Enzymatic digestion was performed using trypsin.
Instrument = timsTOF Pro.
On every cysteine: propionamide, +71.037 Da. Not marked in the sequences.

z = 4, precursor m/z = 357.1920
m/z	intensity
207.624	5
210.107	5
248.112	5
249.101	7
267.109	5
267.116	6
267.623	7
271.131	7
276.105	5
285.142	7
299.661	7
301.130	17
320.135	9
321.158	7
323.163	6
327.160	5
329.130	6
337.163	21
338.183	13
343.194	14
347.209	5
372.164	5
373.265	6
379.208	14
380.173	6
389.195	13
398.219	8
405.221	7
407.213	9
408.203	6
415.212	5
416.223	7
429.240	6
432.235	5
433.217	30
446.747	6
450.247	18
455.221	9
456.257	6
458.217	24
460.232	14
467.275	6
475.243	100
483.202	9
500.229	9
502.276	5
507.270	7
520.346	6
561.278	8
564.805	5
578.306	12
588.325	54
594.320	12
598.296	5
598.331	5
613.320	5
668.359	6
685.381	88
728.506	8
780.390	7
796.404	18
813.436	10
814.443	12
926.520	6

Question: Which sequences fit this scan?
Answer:
#1 YAHQLQPIHYR	0.99

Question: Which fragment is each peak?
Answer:
m/z 301.130: internal-HY
m/z 321.158: y2-NH3
m/z 337.163: internal-AHQ
m/z 338.183: y2
m/z 343.194: y5^2
m/z 372.164: b3
m/z 379.208: internal-HQL
m/z 450.247: internal-AHQL
m/z 458.217: y3-NH3
m/z 475.243: y3
m/z 483.202: b4-NH3
m/z 500.229: b4
m/z 507.270: internal-HQLQ
m/z 588.325: y4
m/z 613.320: b5
m/z 668.359: y5-NH3
m/z 685.381: y5
m/z 796.404: y6-NH3
m/z 813.436: y6
m/z 926.520: y7

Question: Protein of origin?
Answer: MAP kinase-activating death domain protein (MADD, Q8WXG6), residues 583 to 593.

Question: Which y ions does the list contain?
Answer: y2, y3, y4, y5, y6 and y7.